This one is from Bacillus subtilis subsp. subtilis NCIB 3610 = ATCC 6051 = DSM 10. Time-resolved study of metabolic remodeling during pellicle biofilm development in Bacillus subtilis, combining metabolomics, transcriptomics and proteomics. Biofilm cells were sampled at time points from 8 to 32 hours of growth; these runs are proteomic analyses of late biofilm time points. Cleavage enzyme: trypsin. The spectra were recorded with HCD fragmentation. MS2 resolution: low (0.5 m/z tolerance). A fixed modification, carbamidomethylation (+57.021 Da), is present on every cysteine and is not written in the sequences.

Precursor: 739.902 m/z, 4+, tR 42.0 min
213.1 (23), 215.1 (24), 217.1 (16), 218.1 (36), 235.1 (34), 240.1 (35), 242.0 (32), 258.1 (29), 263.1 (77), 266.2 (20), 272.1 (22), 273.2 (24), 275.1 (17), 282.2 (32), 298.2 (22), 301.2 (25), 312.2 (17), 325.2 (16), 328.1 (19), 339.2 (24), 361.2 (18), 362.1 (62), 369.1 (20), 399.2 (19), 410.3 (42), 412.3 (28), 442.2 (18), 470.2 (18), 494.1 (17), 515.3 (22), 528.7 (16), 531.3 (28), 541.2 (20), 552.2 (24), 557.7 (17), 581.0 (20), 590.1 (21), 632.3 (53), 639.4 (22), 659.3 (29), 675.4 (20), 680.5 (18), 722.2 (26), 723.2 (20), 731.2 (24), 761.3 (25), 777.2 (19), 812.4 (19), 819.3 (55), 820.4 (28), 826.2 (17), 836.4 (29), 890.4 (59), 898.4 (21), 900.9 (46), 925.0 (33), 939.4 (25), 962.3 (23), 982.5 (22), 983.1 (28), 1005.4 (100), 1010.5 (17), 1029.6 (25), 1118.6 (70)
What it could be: {"SVAPALGAGNGVVLKPHEETPICGGTLIAK": "fairly confident, 90%"}
Modified residues: only the fixed ones; Elemental formula: C130H218N36O40S; Theoretical neutral mass: 2955.5852 Da; Cleavages seen: 8 of 29; Source protein: Benzaldehyde dehydrogenase YfmT (yfmT, O06478); Measured neutral mass: 2955.579 Da
Peak assignments: 218.1 is y2, 240.1 is b3-H2O, 258.1 is b3, 273.2 is y5++, 410.3 is y8++, 515.3 is y10++, 639.4 is a8, 659.3 is y7, 812.4 is y15++, 819.3 is y8, 982.5 is y18++, 1029.6 is y10